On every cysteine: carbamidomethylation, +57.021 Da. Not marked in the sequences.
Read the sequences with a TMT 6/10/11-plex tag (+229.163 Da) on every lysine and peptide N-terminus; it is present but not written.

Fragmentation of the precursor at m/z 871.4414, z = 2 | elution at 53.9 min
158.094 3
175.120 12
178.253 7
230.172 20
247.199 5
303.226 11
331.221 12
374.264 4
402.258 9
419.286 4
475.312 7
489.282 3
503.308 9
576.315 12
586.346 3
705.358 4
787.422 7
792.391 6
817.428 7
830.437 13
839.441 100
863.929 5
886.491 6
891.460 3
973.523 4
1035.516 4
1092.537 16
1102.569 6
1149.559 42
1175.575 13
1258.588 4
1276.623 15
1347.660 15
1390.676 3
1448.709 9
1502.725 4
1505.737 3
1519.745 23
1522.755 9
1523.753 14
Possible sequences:
* TATM(+15.99)GGSVSESSGGLR (confidence 99%)
Modified residues: oxidation on M4
Calculated monoisotopic mass: 1740.8515 Da
Precursor error: +9.6 ppm
Intensity explained: 68%
Backbone bonds with an ion: 11 of 15
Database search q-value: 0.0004
Taxon: Desulfitobacterium hafniense
Assignments: {"y(1)": 175.120, "y(5)": 489.282, "y(6)": 576.315, "y(7)": 705.358, "y(8)": 792.391, "y(9)": 891.460, "y(11)": 1035.516, "y(12)": 1092.537, "b(1)": 331.221, "b(2)": 402.258, "b(3)": 503.308, "y(1)-NH3": 158.094, "y(13)-CH4SO": 1175.575, "y(14)-CH4SO": 1276.623, "y(15)-CH4SO": 1347.660, "b(4)-CH4SO": 586.346, "b(7)-CH4SO": 787.422, "b(8)-CH4SO": 886.491, "b(9)-CH4SO": 973.523, "b(10)-CH4SO": 1102.569, "b(14)-CH4SO": 1390.676, "a(1)": 303.226, "a(2)": 374.264, "a(3)": 475.312, "precursor-CH4SO 2+": 839.441, "whole tag": 230.172}

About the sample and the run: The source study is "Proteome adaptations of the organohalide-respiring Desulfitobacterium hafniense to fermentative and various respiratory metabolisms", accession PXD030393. Sample species: Desulfitobacterium hafniense DCB-2. The sample: strain: DCB-2; material: cells; extract: OFF-Gel peptide fraction; fraction: 06. Proteins were cut into peptides with trypsin. How were the spectra acquired? On Orbitrap Fusion Lumos, using HCD.